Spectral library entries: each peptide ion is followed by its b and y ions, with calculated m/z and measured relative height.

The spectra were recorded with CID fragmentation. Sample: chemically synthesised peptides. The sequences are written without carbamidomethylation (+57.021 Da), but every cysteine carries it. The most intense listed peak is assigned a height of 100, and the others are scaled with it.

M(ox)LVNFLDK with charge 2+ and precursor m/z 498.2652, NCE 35
147.113/1.5 "y1+" | 261.127/26.0 "b2+"
262.140/14.3 "y2+" | 318.671/0.2 "y5++"
360.195/31.3 "b3+" | 368.205/2.0 "y6++"
375.224/7.5 "y3+" | 474.238/3.5 "b4+"
522.292/9.8 "y4+" | 621.307/3.0 "b5+"
636.335/61.5 "y5+" | 734.391/6.0 "b6+"
735.404/100.0 "y6+" | 848.488/8.2 "y7+"
849.417/9.2 "b7+"

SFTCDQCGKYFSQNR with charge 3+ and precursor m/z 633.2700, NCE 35
209.114/0.2 "y3++" | 235.108/4.4 "b2+"
252.630/0.2 "y4++" | 289.162/0.8 "y2+"
326.164/1.1 "y5++" | 336.155/2.5 "b3+"
407.696/1.5 "y6++" | 417.220/2.3 "y3+"
471.743/1.0 "y7++" | 496.186/0.8 "b4+"
500.254/3.8 "y8++" | 504.252/11.1 "y4+"
542.713/1.3 "b9++" | 580.269/3.6 "y9++"
611.213/3.5 "b5+" | 624.245/13.6 "b10++"
644.299/4.5 "y10++" | 651.321/8.5 "y5+"
697.779/3.7 "b11++" | 701.812/11.7 "y11++"
739.272/1.3 "b6+" | 741.295/1.5 "b12++"
781.827/32.1 "y12++" | 805.324/0.8 "b13++"
814.384/5.8 "y6+" | 832.351/100.0 "y13++"
899.302/1.0 "b7+" | 905.885/0.3 "y14++"
942.479/0.1 "y7+" | 956.324/0.8 "b8+"
999.501/0.2 "y8+" | 1084.419/1.2 "b9+"
1247.482/0.6 "b10+" | 1394.550/0.1 "b11+"

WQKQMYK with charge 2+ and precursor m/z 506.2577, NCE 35
147.113/3.7 "y1+" | 285.141/0.9 "y4++"
286.153/10.0 "b4++" | 310.176/13.5 "y2+"
315.145/25.1 "b2+" | 349.189/1.5 "y5++"
351.673/0.9 "b5++" | 413.218/4.1 "y6++"
433.205/3.7 "b6++" | 441.217/18.1 "y3+"
443.240/4.0 "b3+" | 569.275/33.3 "y4+"
571.299/6.3 "b4+" | 697.370/100.0 "y5+"
702.339/7.6 "b5+" | 825.429/16.1 "y6+"
865.403/22.2 "b6+"

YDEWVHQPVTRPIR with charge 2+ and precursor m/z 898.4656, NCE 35
279.098/0.3 "b2+" | 288.203/0.3 "y2+"
385.256/2.8 "y3+" | 408.140/1.0 "b3+"
483.796/0.3 "y8++" | 528.233/0.1 "b8++"
541.357/0.5 "y4+" | 552.325/4.0 "y9++"
594.219/1.8 "b4+" | 601.859/2.0 "y10++"
628.291/0.1 "b10++" | 642.405/0.7 "y5+"
693.288/1.3 "b5+" | 694.899/25.6 "y11++"
706.341/0.5 "b11++" | 741.473/2.1 "y6+"
759.420/100.0 "y12++" | 811.410/1.3 "b13++"
816.934/1.4 "y13++" | 830.347/3.8 "b6+"
838.526/5.9 "y7+" | 958.405/7.0 "b7+"
966.584/2.1 "y8+" | 1055.458/0.2 "b8+"
1103.643/1.6 "y9+" | 1154.526/0.4 "b9+"
1202.712/0.2 "y10+" | 1255.574/0.3 "b10+"
1388.791/0.1 "y11+" | 1411.675/1.8 "b11+"
1508.728/0.1 "b12+" | 1621.812/2.3 "b13+"

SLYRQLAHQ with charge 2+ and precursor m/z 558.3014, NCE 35
201.123/2.2 "b2+" | 284.135/16.6 "y2+"
355.172/10.2 "y3+" | 364.187/0.4 "b3+"
376.712/0.7 "y6++" | 381.219/0.2 "b6++"
416.737/1.3 "b7++" | 458.243/12.6 "y7++"
468.257/3.6 "y4+" | 485.267/100.0 "b8++"
514.785/3.7 "y8++" | 520.288/4.3 "b4+"
596.315/1.0 "y5+" | 648.346/3.9 "b5+"
752.416/2.9 "y6+" | 761.430/22.8 "b6+"
832.468/78.9 "b7+" | 915.480/9.2 "y7+"
969.526/77.9 "b8+" | 1028.564/0.1 "y8+"